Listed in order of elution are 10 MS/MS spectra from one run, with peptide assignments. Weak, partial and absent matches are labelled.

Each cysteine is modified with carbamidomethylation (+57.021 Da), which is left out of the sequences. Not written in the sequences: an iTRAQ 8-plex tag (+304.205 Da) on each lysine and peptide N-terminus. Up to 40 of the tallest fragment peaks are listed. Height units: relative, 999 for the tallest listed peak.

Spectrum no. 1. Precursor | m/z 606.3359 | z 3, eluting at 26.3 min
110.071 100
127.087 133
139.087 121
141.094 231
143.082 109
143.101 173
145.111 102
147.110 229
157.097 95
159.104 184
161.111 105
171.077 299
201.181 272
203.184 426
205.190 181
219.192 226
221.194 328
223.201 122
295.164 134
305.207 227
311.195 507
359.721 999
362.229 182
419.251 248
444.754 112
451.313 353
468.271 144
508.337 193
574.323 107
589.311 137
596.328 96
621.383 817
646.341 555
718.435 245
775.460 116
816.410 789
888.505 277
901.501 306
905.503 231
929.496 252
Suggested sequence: GGP(+15.99)GGP(+15.99)GLP(+15.99)GPP(+15.99)GK
Chance of being right: 75%
Peaks accounted for:
143.08: int GP(+15.99)-CO
171.08: int GP(+15.99)
311.20: y3^2+
359.72: y4^2+
362.23: b1
419.25: b2
444.75: y6^2+
451.31: y1
508.34: y2
621.38: y3
646.34: b5
718.44: y4
775.46: y5
816.41: b7
888.51: y6
901.50: a8
929.50: b8

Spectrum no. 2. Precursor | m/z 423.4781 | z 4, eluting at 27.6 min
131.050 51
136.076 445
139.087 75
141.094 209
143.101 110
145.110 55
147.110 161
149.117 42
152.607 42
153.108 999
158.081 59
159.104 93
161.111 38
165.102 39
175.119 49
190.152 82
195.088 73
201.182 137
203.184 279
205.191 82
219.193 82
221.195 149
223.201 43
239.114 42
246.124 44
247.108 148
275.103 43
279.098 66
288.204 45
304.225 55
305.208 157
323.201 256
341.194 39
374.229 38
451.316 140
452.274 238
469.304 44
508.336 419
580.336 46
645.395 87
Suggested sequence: FQYDSTHGK
Chance of being right: 99%
Peaks accounted for:
136.08: immonium Y
323.20: y3^2+
451.32: y1
452.27: b1
508.34: y2
580.34: b2
645.40: y3

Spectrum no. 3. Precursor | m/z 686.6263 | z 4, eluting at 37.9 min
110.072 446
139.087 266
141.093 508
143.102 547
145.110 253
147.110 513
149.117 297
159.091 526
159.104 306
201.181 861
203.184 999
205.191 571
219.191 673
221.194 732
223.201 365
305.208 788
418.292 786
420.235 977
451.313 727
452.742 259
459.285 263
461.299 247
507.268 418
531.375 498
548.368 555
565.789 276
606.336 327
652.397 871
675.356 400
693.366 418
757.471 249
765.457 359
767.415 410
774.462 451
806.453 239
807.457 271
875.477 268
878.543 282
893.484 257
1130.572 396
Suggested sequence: N(+0.98)SVSLSWTKPEHDGGSK at M+1
Chance of being right: 90%
Peaks accounted for:
110.07: immonium H
159.09: immonium W
420.24: b1
451.31: y1
452.74: y6^2+
507.27: b2
565.79: y8^2+
606.34: b3
652.40: y4
675.36: b4-H2O
693.37: b4
767.42: y5
806.45: b5
807.46: int SWTK
875.48: b6-H2O
893.48: b6
1130.57: y8

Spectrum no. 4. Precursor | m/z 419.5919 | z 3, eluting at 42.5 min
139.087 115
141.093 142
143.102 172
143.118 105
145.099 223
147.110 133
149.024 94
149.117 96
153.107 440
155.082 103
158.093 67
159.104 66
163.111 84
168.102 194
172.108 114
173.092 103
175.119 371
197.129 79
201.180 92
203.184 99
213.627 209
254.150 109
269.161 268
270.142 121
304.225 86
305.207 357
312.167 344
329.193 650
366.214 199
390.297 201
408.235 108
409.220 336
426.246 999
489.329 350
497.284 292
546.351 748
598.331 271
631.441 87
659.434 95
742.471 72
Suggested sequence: IAGLTAPPGR
Chance of being right: 99%
Peaks accounted for:
145.10: int TA-CO
155.08: int PG
158.09: y1-NH3
173.09: int TA
175.12: y1
213.63: y4^2+
312.17: y3-NH3
329.19: y3
408.24: y4-H2O
409.22: y4-NH3
426.25: y4
489.33: b2
497.28: y5
546.35: b3
598.33: y6
631.44: a4
659.43: b4
742.47: b5-H2O

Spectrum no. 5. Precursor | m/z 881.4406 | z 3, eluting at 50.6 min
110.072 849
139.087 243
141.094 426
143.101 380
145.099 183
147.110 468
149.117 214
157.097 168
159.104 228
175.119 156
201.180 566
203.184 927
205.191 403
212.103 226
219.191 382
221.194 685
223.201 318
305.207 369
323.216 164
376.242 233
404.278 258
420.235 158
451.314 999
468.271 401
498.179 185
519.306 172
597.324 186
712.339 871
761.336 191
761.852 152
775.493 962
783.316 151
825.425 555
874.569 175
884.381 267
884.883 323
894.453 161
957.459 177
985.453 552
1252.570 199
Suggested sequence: YEDICPSTHNMDVPNIK at M+1
Chance of being right: 98%
Peaks accounted for:
110.07: immonium H
212.10: int PN
451.31: y1
468.27: b1
597.32: b2
712.34: b3
761.34: b10^2+
775.49: y4
825.43: b4
874.57: y5
884.38: b12^2+
884.88: b12^2+ 13C
957.46: a5
985.45: b5
1252.57: b8-H2O

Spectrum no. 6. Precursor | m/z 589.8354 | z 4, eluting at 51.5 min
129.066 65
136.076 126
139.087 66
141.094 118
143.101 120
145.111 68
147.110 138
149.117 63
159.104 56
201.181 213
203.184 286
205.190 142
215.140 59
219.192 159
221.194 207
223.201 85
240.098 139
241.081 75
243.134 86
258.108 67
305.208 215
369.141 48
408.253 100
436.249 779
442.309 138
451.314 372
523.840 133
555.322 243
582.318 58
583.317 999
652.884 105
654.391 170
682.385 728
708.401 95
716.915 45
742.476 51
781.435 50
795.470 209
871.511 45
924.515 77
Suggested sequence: MFVLEQEEYKK
Chance of being right: 99%
Peaks accounted for:
136.08: immonium Y
240.10: int EQ-H2O
243.13: int LE
258.11: int EQ
408.25: a1
436.25: b1
442.31: y2^2+
451.31: y1
523.84: y3^2+
555.32: a2
583.32: b2
652.88: y5^2+
654.39: a3
682.39: b3
708.40: y6-NH3^2+
716.92: y6^2+
781.44: y7^2+
795.47: b4
924.52: b5

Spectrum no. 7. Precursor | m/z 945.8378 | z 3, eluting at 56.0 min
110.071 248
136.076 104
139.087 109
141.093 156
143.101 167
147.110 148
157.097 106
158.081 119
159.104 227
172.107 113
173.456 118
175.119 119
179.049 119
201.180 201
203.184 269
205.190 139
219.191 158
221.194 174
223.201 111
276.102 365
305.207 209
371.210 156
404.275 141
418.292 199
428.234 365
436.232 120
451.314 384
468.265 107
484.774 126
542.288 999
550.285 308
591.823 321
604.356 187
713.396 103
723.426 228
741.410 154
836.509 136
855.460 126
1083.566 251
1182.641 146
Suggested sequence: no confident match

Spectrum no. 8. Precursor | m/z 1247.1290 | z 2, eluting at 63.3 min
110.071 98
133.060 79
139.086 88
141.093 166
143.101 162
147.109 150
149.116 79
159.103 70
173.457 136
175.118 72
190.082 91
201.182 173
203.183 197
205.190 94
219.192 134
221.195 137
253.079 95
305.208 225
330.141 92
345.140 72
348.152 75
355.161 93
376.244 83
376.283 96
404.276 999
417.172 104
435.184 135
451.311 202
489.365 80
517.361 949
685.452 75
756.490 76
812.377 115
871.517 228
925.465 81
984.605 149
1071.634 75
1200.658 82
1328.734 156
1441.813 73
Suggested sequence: VIPAADLSEQISTAGTEASGTGN
Chance of being right: 99%
Peaks accounted for:
133.06: y1
190.08: y2
330.14: y4-H2O
345.14: int SEQ
348.15: y4
355.16: int PAAD
376.28: a1
404.28: b1
417.17: y5-H2O
435.18: y5
489.37: a2
517.36: b2
685.45: b4
756.49: b5
871.52: b6
984.61: b7
1071.63: b8
1200.66: b9
1328.73: b10
1441.81: b11

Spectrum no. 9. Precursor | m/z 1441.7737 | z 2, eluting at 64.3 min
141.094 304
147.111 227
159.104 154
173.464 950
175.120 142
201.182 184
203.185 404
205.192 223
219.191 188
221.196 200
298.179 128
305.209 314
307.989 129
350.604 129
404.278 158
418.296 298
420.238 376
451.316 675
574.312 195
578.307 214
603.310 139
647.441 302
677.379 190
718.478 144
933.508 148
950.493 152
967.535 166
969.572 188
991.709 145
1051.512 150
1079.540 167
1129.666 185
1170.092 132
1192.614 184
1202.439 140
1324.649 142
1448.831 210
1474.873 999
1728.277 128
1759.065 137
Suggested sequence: DGTVLCELIN(+0.98)GLYPEGQAPVK
Chance of being right: 60%
Next best: DGTVLCELINGLYPEGQAPVK at M+1 (confidence 30%)
Peaks accounted for for the leading candidate:
420.24: b1
451.32: y1
578.31: b3
647.44: y3
677.38: b4
718.48: y4
950.49: b6
1079.54: b7
1129.67: y8
1192.61: b8

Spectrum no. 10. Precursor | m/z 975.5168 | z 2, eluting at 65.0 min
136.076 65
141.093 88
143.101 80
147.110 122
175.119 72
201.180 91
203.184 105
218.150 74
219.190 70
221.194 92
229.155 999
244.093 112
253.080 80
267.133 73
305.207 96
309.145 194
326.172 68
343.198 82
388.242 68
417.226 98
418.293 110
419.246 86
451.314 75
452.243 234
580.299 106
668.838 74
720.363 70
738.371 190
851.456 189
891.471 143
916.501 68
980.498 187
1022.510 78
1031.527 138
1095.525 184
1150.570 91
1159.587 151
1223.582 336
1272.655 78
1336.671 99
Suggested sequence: M(+15.99)QGTLEDQIISANPL
Chance of being right: 90%
Peaks accounted for:
229.16: y2
244.09: int DQ
326.17: y3-NH3
343.20: y3
452.24: b1
580.30: b2
720.36: b4-H2O
738.37: b4
851.46: b5
916.50: b6-CH4SO
980.50: b6
1031.53: b7-CH4SO
1095.53: b7
1159.59: b8-CH4SO
1223.58: b8
1336.67: b9

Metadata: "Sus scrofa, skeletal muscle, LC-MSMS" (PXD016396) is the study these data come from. The specimen is from Sus scrofa domesticus. Recorded for this sample: run type: fraction series; strain: Duroc x Landrace x Large White crossbred; material: longissimus dorsi skeletal muscle; multiplexed diets: control (1.31% lysine), lysine deficiency (0.83% lysine), lysine rescue, pooled reference; fraction: 12. Cleavage enzyme: trypsin. Note that the data were acquired on Orbitrap Fusion with HCD fragmentation.